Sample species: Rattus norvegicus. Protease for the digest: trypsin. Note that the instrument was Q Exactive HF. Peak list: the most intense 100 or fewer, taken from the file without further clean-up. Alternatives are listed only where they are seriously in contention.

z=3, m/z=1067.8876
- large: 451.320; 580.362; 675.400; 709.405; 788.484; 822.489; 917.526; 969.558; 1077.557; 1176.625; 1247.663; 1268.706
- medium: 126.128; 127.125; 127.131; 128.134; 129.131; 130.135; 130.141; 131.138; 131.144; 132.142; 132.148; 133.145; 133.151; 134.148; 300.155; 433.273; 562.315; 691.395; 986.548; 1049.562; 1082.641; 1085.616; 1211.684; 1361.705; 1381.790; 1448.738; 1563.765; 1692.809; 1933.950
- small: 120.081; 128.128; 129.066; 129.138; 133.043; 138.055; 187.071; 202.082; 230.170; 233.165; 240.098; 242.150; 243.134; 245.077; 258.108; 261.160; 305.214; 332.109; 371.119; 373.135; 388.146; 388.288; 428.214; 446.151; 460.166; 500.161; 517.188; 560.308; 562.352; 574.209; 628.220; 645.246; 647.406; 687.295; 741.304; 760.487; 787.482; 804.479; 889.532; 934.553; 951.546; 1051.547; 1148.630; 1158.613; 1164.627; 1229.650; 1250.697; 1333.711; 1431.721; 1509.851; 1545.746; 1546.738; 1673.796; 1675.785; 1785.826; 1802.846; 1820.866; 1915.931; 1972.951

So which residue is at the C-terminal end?
It is lysine (K).

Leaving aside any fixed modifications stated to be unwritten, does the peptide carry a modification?
Yes. Modification(s): a TMTpro tag on the N-terminus, carbamidomethylation on C6 and a TMTpro tag on K22.

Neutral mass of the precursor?
That works out to 3200.641 Da: (m/z − 1.00728) × 3.

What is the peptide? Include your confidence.
#1 (tmtpro)-QELIEC(cam)VANSDEQLGELFLEEK(tmtpro): almost certain

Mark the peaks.
788.48 b4, 1176.63 b7, 1247.66 b8, 917.53 b5, 709.41 y3, 969.56 y5, 822.49 y4, 1077.56 b6, 675.40 b3, 1268.71 y8, 580.36 y2, 451.32 y1, 1448.74 b10, 1082.64 y6, 1361.71 b9, 1933.95 b14, 562.32 b2, 1692.81 b12, 133.15 reporter ion, 127.13 reporter ion, 126.13 reporter ion, 130.14 reporter ion, 129.13 reporter ion, 127.13 reporter ion, 134.15 reporter ion, 130.14 reporter ion, 131.14 reporter ion, 131.14 reporter ion, 133.15 reporter ion, 132.14 reporter ion, 128.13 reporter ion, 1381.79 y9, 132.15 reporter ion, 433.27 b1, 691.40 y9++, 1563.77 b11, 1211.68 y7, 300.16 LGE internal, 1049.56 a6, 1148.63 a7, 1915.93 b14-H2O, 1802.85 b13-H2O, 129.14 reporter ion, 128.13 reporter ion, 1820.87 b13, 202.08 NS internal, 120.08 imm. F, 446.15 NSDE internal, 305.21 tag ion, 133.04 imm. C(cam), 562.35 y2-H2O, 261.16 LF internal, 1675.79 b12-NH3, 233.17 LF-CO internal, 647.41 a3, 1250.70 y8-H2O, 388.15 ANSD internal, 187.07 GE internal, 951.55 y5-H2O, 243.13 EL internal, 1229.65 b8-H2O, 460.17 SDEQ internal, 332.11 SDE internal, 373.14 DEQ internal, 760.49 a4, 1158.61 b7-H2O, 1333.71 a9, 258.11 EQ internal, 240.10 EQ-H2O internal, 804.48 y4-H2O, 242.15 QL internal, 1545.75 b11-H2O, 1431.72 b10-NH3, 428.21 EQLG internal, 889.53 a5, 245.08 DE internal, 1546.74 b11-H2O isotope, 1509.85 y10, 1972.95 b15-H2O

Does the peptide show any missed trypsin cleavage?
Zero missed sites.